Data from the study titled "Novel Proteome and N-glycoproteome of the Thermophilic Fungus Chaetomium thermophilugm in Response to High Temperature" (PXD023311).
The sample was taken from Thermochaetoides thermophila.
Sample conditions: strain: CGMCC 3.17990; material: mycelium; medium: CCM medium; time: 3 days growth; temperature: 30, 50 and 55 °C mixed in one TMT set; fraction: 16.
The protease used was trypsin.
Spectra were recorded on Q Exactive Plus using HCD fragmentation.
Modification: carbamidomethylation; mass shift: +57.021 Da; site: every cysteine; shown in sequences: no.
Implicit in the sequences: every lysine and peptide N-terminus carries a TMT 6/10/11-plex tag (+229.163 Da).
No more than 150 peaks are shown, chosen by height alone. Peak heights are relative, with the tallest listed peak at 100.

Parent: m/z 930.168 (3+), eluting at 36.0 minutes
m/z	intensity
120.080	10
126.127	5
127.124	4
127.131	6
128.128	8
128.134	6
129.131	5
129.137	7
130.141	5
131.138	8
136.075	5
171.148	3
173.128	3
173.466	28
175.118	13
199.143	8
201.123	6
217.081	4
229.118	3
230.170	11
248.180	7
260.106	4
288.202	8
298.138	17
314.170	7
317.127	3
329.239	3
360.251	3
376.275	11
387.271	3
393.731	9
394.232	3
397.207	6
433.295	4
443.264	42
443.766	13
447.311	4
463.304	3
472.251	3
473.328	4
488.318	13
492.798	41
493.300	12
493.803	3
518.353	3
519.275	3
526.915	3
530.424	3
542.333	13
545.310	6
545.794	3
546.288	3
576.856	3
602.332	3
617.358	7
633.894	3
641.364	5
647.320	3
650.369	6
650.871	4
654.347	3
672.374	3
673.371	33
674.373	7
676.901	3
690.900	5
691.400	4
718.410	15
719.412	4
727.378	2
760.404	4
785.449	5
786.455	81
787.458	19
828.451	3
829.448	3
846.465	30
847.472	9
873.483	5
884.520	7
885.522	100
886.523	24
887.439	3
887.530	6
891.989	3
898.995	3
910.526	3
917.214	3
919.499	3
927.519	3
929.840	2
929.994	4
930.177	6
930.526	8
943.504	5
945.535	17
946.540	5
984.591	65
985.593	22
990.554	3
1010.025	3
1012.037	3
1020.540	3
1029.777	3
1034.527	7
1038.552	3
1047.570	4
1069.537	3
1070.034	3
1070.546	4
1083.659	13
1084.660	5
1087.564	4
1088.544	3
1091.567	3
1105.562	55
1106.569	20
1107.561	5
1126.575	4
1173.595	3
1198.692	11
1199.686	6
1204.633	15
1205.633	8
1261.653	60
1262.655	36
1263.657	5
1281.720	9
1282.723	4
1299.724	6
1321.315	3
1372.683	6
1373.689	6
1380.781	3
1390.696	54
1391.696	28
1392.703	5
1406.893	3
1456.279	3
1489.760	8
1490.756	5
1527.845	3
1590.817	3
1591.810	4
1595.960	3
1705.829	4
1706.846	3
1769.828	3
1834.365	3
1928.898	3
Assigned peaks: y1 = 175.118 | y2 = 288.202 | y3 = 387.271 | y4 = 488.318 | y5 = 617.358 | y6 = 718.410 | y7 = 846.465 | y8 = 945.535 | y9 = 1105.562 | y10 = 1204.633 | y11 = 1261.653 | y12 = 1390.696 | y13 = 1489.760 | y14 = 1590.817 | y15 = 1705.829 | b1 = 329.239 | b3 = 545.310 | b4 = 602.332 | b5 = 673.371 | b6 = 786.455 | b7 = 885.522 | b8 = 984.591 | b9 = 1083.659 | b10 = 1198.692 | b11 = 1299.724 | b13 = 1527.845 | y7-18 = 828.451 | y8-18 = 927.519 | y9-18 = 1087.564 | y9-17 = 1088.544 | y12-18 = 1372.683 | b11-18 = 1281.720 | b12-18 = 1380.781 | int VV-28 = 171.148 | int TV-28 = 173.128 | int VV = 199.143 | int TV = 201.123 | int TD = 217.081 | int VE = 229.118 | int VC = 260.106 | int VVD = 314.170 | int GVC = 317.127 | intact tag = 230.170 | tag reporter = 126.127 | tag reporter = 127.124 | tag reporter = 127.131 | tag reporter = 128.128 | tag reporter = 128.134 | tag reporter = 129.131 | tag reporter = 129.137 | tag reporter = 130.141 | tag reporter = 131.138 | b5+i = 674.373 | y6+i = 719.412 | b6+i = 787.458 | y7-18+i = 829.448 | y7+i = 847.472 | b7+i = 886.523 | b7+2i = 887.530 | y8+i = 946.540 | b8+i = 985.593 | b9+i = 1084.660 | y9+i = 1106.569 | b10+i = 1199.686 | y10+i = 1205.633 | y11+i = 1262.655 | y11+2i = 1263.657 | b11-18+i = 1282.723 | y12-18+i = 1373.689 | y12+i = 1391.696 | y12+2i = 1392.703 | y13+i = 1490.756 | y14+i = 1591.810 | y15+i = 1706.846
Putative IDs: {"VTDGALVVVDTVEGVCVQTETVLR": 0.99}
Molecular formula: C117[13C]4H207N30[15N]O41S | Explained intensity: 70% | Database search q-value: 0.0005 | Protein: Elongation factor 2 (CTHT_0033570, G0S5T7) | Protein positions: 123-146 | Taxon: Chaetomium thermophilum | Precursor neutral mass: 2787.482 Da | Stretches of unproven order: T2-D3